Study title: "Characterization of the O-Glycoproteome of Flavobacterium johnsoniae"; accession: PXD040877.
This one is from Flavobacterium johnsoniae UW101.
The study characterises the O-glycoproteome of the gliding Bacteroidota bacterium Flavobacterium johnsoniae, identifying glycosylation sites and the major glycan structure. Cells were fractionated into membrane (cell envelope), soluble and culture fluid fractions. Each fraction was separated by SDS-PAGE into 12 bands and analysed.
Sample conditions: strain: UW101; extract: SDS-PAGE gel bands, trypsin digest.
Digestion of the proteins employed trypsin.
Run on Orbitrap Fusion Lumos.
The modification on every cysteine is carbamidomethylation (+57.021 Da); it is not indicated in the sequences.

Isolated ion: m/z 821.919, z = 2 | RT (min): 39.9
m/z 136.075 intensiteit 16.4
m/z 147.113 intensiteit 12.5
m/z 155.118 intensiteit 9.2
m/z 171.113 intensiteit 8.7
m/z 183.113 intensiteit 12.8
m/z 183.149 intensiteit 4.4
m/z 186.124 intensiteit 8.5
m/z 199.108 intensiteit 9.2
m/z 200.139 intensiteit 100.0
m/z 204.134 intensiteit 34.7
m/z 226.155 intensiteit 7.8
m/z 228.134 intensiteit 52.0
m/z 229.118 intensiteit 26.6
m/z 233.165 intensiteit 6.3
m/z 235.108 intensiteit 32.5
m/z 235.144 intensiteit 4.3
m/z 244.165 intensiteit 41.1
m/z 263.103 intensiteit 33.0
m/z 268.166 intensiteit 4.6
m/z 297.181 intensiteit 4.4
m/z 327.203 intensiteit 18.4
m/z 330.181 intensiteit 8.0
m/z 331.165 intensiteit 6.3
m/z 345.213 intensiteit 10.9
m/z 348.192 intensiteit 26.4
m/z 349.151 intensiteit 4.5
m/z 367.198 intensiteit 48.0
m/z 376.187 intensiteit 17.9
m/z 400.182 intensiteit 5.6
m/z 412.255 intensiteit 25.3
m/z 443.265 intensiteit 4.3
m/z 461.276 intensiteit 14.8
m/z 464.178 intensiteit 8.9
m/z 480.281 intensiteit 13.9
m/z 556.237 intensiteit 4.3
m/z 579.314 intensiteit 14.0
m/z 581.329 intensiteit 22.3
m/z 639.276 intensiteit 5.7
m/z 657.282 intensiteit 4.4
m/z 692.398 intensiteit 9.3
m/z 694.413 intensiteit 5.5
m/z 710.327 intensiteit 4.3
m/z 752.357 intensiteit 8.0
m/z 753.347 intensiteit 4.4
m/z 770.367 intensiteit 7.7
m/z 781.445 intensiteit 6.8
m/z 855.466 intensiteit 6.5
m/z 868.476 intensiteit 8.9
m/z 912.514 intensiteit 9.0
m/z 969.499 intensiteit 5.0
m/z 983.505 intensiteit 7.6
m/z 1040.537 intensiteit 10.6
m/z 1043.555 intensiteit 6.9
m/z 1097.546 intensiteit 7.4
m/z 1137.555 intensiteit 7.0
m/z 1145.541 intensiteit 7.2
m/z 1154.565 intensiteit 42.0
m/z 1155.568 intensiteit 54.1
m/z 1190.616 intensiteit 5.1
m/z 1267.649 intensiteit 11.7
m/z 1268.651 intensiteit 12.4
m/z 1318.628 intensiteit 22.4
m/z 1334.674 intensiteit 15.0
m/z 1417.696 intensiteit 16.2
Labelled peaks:
y1	147.113
y2	204.134
y3	367.198
y4	480.281
y5	581.329
y6	694.413
y7	781.445
y8	868.476
y9	983.505
y10	1097.546
y11	1154.565
y12	1267.649
b2	229.118
b3	376.187
y2-H2O	186.124
b11-H2O	1145.541
a3	348.192
int. IGND	400.182
imm. Y	136.075
y11 M+1	1155.568
y12 M+1	1268.651
Ranked matches:
- IN[Deamidated]FIGNDSSITIYGK, probability 0.95
Modifications: deamidation on N2; Elemental formula: C74H115N17O25; Theoretical neutral mass: 1641.8250 Da; Share of listed intensity explained: 40%; Backbone bonds with an ion: 13 of 14; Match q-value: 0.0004; Protein match: LVIVD repeat protein (Fjoh_2960, A5FFN4)